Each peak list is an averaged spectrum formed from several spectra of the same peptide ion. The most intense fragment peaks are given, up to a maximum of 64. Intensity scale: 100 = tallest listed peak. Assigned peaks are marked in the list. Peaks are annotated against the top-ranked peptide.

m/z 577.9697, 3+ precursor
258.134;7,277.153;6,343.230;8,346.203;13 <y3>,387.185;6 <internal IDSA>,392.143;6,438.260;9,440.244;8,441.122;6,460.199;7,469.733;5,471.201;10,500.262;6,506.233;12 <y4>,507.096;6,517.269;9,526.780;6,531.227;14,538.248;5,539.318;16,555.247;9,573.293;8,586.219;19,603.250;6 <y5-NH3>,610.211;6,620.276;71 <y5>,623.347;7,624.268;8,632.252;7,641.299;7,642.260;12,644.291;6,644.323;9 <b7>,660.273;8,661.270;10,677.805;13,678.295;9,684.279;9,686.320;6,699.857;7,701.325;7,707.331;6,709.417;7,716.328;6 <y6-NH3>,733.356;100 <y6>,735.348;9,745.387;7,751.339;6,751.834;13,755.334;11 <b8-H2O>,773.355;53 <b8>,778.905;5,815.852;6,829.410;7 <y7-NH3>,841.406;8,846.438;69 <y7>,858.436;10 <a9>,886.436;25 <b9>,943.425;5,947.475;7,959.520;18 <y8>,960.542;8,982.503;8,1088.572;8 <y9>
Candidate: LSGIDSAEILINC(+57.02)AQK, almost certain
Modified residues: carbamidomethylation on C13
Molecular formula: C73H126N20O26S
Monoisotopic mass: 1730.8873 Da
Protein match: Polyamine oxidase 1 (MPAO1, O64411)
Position in protein: 473-488
Taxon: Zea mays
Residues whose order the peaks leave open: L1-A7, A14-K16

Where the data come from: Species sampled: Zea mays. Which fragmentation method? CID.